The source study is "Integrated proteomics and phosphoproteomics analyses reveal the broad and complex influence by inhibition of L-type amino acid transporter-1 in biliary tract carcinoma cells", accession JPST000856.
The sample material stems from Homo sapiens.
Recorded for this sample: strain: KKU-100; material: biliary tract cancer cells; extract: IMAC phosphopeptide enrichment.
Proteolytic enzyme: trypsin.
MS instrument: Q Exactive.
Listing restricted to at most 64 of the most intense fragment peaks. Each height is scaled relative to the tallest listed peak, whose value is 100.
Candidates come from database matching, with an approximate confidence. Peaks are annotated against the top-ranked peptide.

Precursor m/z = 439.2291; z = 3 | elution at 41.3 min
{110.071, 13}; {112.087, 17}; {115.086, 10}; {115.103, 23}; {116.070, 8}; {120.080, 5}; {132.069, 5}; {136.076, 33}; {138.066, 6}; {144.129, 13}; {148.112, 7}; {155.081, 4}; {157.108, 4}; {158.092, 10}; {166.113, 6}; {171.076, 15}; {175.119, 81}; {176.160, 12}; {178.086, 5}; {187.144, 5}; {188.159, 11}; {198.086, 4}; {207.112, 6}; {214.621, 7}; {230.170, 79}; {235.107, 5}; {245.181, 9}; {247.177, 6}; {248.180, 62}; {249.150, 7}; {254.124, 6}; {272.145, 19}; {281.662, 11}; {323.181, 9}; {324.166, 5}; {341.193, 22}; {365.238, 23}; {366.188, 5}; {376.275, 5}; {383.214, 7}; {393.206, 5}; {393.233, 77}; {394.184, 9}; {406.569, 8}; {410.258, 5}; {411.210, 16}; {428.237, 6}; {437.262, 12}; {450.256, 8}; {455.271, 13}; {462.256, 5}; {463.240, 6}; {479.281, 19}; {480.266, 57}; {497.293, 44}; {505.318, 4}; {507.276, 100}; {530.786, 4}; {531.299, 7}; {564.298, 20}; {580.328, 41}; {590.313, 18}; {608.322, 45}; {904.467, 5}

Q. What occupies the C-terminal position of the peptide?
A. Arginine [R].

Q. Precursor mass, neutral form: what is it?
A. It is 1314.665 Da, since (m/z − 1.00728) × 3 gives that value.

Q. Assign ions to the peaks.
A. 112.087 (imm R-NH3), 136.076 (imm Y), 157.108 (y(1)-H2O), 158.092 (y(1)-NH3), 166.113 (y(2)^2+), 175.119 (y(1)), 230.170 (cleaved tag), 249.150 (y(4)-H3PO4^2+), 365.238 (a(1)), 393.233 (b(1)), 406.569 (p-H3PO4^3+), 479.281 (a(2)), 497.293 (y(4)-H3PO4), 507.276 (b(2)), 580.328 (a(3)), 590.313 (b(3)-H2O), 608.322 (b(3))

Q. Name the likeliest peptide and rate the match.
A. [TMT6plex]-YNTLPS[Phospho]RR
Match confidence: 99%
Next best: nothing close

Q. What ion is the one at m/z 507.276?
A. For m/z 507.276, the assignment is b(2): the first 2 residues (YN), charge 1+.

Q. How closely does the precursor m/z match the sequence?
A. Calc. m/z 439.2289, error +0.5 ppm.